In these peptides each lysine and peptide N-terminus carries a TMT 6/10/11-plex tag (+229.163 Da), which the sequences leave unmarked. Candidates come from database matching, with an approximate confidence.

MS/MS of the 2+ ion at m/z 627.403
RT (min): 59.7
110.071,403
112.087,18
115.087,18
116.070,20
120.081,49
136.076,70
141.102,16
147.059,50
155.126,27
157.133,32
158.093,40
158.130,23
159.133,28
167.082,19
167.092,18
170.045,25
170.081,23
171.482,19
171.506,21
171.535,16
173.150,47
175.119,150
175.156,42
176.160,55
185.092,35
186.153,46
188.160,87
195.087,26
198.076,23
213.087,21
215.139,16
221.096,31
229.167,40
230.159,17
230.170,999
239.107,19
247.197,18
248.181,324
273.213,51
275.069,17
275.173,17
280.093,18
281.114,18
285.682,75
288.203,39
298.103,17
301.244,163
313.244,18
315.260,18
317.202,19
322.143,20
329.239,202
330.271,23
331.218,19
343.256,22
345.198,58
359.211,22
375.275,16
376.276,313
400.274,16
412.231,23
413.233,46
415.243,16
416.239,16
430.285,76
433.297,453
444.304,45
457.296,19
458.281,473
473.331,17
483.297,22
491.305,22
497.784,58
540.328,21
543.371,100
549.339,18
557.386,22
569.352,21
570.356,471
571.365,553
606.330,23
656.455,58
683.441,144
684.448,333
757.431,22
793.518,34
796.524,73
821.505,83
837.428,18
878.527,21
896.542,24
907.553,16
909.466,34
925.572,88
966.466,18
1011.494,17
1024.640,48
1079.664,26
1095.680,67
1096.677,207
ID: VELIHGK - secure, 99%
PTMs: only the fixed ones
Intensity explained: 64%
Cleavages seen: 6 of 6
From protein: Cytoskeleton-associated protein 5 (CKAP5, Q14008)
Precursor neutral mass: 1252.791 Da
Annotated peaks: 230.17 = tag ion, 571.37 = b3, 458.28 = b2, 570.36 = y3, 433.30 = y2, 110.07 = H immonium, 684.45 = b4, 376.28 = y1, 329.24 = b1, 301.24 = a1, 683.44 = y4, 543.37 = a3, 925.57 = y6, 821.51 = b5, 430.29 = a2, 796.52 = y5, 656.46 = a4, 793.52 = a5, 195.09 = internal HG, 878.53 = b6, 167.09 = internal HG-CO, 907.55 = y6-H2O

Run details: The sample was obtained from Homo sapiens. Recorded for this sample: strain: HUDEP2; material: cells; mixed conditions: wild type and HBB knockout. enzyme=trypsin. Spectra from LTQ Orbitrap, fragmentation method HCD.